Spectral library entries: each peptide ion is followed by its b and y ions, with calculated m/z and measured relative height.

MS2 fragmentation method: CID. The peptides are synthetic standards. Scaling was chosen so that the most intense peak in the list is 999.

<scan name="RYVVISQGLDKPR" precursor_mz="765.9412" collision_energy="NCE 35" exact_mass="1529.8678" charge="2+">
<mz>272.17 320.17 343.20 400.27 407.23 419.24 450.75 452.26 507.29 515.29 518.31 556.82 566.31 606.36 628.38 630.36 631.39 678.89 685.40 687.89 718.42 813.46 846.48 900.49 903.50 1013.57 1016.59 1112.64 1131.62 1211.71 1259.71 1356.76 1374.77</mz>
<i>33 4 1 487 2 6 3 1 2 9 10 2 2 23 5 3 32 10 16 15 24 8 20 36 12 30 30 26 999 26 66 11 66</i>
<label>"y2" "b2" "y6++" "y3" "y7++" "b3" "y8++" "b8++" "y9++" "y4" "b4" "y10++" "b10++" "y11++" "y5" "b11++" "b5" "b12++" "y6" "y12++" "b6" "y7" "b7" "y8" "b8" "y9" "b9" "y10" "b10" "y11" "b11" "b12" "y12"</label>
</scan>

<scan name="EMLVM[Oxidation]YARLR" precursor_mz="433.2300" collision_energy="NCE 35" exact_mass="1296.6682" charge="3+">
<mz>175.12 222.66 258.17 261.09 288.20 339.71 374.17 413.22 444.30 462.76 473.24 515.34 519.30 562.29 584.82 620.28 678.40 825.44 924.51 1037.59</mz>
<i>10 8 36 15 7 210 11 999 2 325 5 4 293 8 23 21 1 1 1 1</i>
<label>"y1" "y3++" "y4++" "b2" "y2" "y5++" "b3" "y6++" "y3" "y7++" "b4" "y4" "y8++" "b9++" "y9++" "b5" "y5" "y6" "y7" "y8"</label>
</scan>

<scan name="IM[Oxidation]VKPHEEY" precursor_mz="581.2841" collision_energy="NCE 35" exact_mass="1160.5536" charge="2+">
<mz>182.08 261.13 289.12 293.18 311.12 337.64 360.20 401.69 426.23 440.17 451.22 488.29 490.75 524.74 585.34 674.28 722.40 802.37 851.44 901.44 980.49 1048.48</mz>
<i>56 210 1 159 27 6 151 2 119 27 23 28 999 287 1 270 211 175 194 431 14 16</i>
<label>"y1" "b2" "y4++" "b5++" "y2" "y5++" "b3" "y6++" "b7++" "y3" "y7++" "b4" "b8++" "y8++" "b5" "y5" "b6" "y6" "b7" "y7" "b8" "y8"</label>
</scan>